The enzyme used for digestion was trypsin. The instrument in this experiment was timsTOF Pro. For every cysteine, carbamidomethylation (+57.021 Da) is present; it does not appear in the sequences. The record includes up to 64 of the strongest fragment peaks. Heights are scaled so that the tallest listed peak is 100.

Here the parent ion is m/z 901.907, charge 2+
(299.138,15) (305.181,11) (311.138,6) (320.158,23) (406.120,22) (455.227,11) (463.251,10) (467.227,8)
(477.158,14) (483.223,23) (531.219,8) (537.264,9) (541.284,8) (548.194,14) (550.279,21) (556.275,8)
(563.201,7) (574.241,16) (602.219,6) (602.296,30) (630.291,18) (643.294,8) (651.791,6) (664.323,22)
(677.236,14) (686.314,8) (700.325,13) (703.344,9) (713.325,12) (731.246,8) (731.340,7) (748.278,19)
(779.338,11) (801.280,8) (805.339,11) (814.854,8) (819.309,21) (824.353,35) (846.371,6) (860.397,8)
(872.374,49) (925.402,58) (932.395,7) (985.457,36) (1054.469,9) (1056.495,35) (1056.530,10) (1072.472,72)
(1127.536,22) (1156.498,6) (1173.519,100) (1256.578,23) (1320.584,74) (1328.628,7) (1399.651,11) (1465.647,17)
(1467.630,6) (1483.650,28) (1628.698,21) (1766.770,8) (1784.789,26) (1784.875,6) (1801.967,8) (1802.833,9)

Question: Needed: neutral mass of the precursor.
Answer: Applying (m/z − 1.00728) × 2 yields 1801.799 Da.

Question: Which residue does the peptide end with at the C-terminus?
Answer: K (lysine).

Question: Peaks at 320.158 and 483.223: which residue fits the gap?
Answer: The step is 163.065; tyrosine (Y) has residue mass 163.063 and matches it.

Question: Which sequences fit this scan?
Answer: GVYYFTFTCNSGTTGK
Assignment confidence: 99%

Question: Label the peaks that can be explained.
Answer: 1173.519: y11; 1320.584: y12; 1072.472: y10; 925.402: y9; 824.353: y8; 602.296: a5; 1483.650: y13; 483.223: b4; 320.158: b3; 664.323: y7; 1628.698: y14-18; 550.279: y6; 630.291: b5; 1465.647: y13-18; 713.325: b6-18; 455.227: a4; 305.181: y3; 463.251: y5; 703.344: a6; 1054.469: y10-18; 860.397: b7-18; 814.854: y14-18(2+); 731.340: b6; 1156.498: y11-17; 311.138: internal YF; 651.791: y12-18(2+)

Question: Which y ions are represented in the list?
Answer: y3, y5, y6, y7, y8, y9, y10, y11, y12 and y13.

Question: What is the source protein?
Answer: Complement C1q-like protein 2 isoform X1 (LOC106571149, A0A1S3M8M6, Salmo salar), residues 138 to 153 (shared; other genes: 2).

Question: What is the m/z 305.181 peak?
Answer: Identity of m/z 305.181: y3 - the last 3 residues (TGK), charge 1+.